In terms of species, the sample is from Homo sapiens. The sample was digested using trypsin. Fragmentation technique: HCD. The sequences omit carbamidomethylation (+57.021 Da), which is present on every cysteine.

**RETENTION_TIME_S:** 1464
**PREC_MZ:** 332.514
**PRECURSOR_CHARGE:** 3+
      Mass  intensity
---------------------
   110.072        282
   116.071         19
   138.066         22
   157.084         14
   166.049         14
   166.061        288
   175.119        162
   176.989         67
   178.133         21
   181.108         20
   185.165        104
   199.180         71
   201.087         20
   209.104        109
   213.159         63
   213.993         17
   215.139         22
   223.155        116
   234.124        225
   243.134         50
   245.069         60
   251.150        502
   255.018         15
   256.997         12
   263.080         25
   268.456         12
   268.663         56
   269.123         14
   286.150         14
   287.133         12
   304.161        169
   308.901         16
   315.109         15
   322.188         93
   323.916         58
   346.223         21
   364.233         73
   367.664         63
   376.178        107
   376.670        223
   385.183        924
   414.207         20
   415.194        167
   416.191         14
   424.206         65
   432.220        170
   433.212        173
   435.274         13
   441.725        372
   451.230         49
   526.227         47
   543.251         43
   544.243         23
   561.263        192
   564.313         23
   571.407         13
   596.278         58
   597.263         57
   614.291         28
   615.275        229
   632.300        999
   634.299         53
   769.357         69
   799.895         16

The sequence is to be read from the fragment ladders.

The precursor appears at m/z 332.514 with charge 3+; its neutral mass is 994.520 Da.

y series, reading in from the C-terminus, initial value water plus a proton (19.018):
y1 175.119: +156.101 = R
y2 304.161: +129.042 = E
y3 432.220: +128.059 = Q
y4 561.263: +129.043 = E
y5 632.300: +71.037 = A
y6 769.357: +137.057 = H
Spacing between the final y ion and MH+: 226.17 = tentatively L/I + L/I

We read the b series from the N-terminus, starting from a proton (1.007):
b(n) 364.233: +363.226 = residues left unassigned
b(n) 435.274: +71.041 = A
b(n) 564.313: +129.039 = E
Step from the final b ion to the whole peptide (MH+ - H2O): 413.20 = residues left unassigned

Reading, N- to C-terminus: <226.17>HAEQER (unresolved stretches are given as masses).

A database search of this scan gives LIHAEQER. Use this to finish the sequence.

226.17 = LI (calculated 226.168)
Calculated mass 994.520 Da; observed 994.520 Da.

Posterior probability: 99%
Interpreted peaks: imm H 110.072 | y1 175.119 | int HA-CO 181.108 | a2 199.180 | int AE 201.087 | int HA 209.104 | int IH-CO 223.155 | int IH 251.150 | y2-H2O 286.150 | y2-NH3 287.133 | y2 304.161 | int IHA 322.188 | b3-H2O 346.223 | b3 364.233 | y6-H2O++ 376.178 | y6-NH3++ 376.670 | y6++ 385.183 | y3-H2O 414.207 | y3-NH3 415.194 | y3 432.220 | y7-NH3++ 433.212 | b4 435.274 | y7++ 441.725 | int IHAE 451.230 | y4-H2O 543.251 | y4 561.263 | b5 564.313 | y5-H2O 614.291 | y5-NH3 615.275 | y5 632.300 | y6 769.357